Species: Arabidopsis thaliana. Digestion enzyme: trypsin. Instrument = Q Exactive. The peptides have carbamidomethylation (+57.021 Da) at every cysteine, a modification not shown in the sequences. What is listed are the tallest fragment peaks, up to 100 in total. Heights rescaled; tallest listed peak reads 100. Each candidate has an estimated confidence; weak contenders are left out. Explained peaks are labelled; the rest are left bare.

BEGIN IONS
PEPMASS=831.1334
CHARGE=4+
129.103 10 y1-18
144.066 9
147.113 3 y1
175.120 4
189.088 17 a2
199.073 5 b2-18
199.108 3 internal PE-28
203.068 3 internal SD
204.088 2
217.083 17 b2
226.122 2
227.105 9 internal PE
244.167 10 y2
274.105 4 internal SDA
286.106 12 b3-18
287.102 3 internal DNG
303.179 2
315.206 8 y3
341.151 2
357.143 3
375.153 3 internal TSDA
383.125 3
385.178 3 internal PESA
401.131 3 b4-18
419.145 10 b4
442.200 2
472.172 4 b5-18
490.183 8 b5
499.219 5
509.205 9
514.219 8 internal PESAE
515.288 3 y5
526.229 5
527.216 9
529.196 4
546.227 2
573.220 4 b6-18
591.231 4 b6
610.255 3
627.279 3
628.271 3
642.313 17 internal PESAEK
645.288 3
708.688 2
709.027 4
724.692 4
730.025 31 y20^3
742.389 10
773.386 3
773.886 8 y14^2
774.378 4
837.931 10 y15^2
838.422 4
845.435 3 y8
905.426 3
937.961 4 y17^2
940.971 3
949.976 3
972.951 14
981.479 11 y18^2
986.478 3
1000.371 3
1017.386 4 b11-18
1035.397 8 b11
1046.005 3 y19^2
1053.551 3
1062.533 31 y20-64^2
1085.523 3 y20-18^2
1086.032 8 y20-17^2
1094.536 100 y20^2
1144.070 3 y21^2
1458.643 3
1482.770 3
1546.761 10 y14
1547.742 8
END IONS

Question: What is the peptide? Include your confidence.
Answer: DTSDATGTDNGVPESAEKPVQM(+15.99)ETDSKAEAPK (99%)

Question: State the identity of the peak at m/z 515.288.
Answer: The signal at m/z 515.288 is annotated y5: the last 5 residues (AEAPK), charge 1+.

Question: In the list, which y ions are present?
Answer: y1, y2, y3, y5, y8, y14, y15, y17, y18, y19, y20 and y21.

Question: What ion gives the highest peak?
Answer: The ion at m/z 1094.536 is y20^2, corresponding to the last 20 residues (PESAEKPVQMETDSKAEAPK), charge 2+.